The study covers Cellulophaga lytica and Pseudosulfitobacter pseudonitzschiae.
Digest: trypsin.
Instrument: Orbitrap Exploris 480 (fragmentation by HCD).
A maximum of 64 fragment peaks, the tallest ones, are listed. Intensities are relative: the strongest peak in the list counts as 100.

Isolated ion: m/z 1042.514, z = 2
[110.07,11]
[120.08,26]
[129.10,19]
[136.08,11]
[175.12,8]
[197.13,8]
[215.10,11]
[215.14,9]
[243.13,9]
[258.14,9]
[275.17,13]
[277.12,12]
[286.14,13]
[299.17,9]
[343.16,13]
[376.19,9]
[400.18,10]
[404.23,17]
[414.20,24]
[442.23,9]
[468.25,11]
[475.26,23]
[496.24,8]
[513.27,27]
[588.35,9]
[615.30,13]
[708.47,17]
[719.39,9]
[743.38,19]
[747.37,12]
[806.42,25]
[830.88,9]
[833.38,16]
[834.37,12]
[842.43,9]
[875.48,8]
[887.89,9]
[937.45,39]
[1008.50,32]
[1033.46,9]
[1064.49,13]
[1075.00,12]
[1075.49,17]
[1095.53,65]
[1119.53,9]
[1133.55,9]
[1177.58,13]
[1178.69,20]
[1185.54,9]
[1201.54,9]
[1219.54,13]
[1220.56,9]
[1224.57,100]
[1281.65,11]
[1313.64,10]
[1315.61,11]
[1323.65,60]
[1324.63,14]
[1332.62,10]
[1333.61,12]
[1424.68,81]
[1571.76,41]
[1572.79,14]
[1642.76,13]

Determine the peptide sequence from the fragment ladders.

Precursor (2+) at m/z 1042.514: neutral mass 2083.013 Da.

The y series is read from the C-terminus and starts from water plus a proton (19.018):
y1 175.12: +156.10 = R
y ion 404.23: +229.11 = a gap that fits Q + T (order open)
y ion 475.26: +71.03 = A
y ion 588.35: +113.09 = L/I
y ion 719.39: +131.04 = M
y ion 806.42: +87.03 = S
y ion 937.45: +131.03 = M
y ion 1008.50: +71.05 = A
y ion 1095.53: +87.03 = S
y ion 1224.57: +129.04 = E
y ion 1323.65: +99.08 = V
y ion 1424.68: +101.03 = T
y ion 1571.76: +147.08 = F
MH+ minus the last y ion: 512.26 = an unread stretch

The b series is read from the N-terminus and starts from a proton (1.007):
b2 215.10: +214.09 = a gap that fits D + V (order open)
b4 442.23: +227.13 = a gap that fits A + R, or L/I + N, or Q + V (order open)
b5 513.27: +71.04 = A

The steps fix (214.09 Da)(227.13 Da)AFTVESAMSMLA(229.11 Da)R, where a mass stands for residues that they leave open. L is written for L/I.

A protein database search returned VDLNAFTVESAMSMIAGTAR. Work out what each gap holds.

- VD: calculated 214.095, observed 214.09
- LN: calculated 227.127, observed 227.13
- GTA: calculated 229.106, observed 229.11
The peptide's calculated mass is 2083.008 Da.

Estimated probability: 99%
Ions assigned:
1224.57  y12
1424.68  y14
1095.53  y11
1323.65  y13
1571.76  y15
937.45  y9
1008.50  y10
513.27  b5
120.08  immonium F
806.42  y8
414.20  internal DLNA
475.26  y5
743.38  b7-H2O
404.23  y4
343.16  internal DLN
215.10  b2
588.35  y6
842.43  b8-H2O
442.23  b4
719.39  y7
175.12  y1
496.24  b5-NH3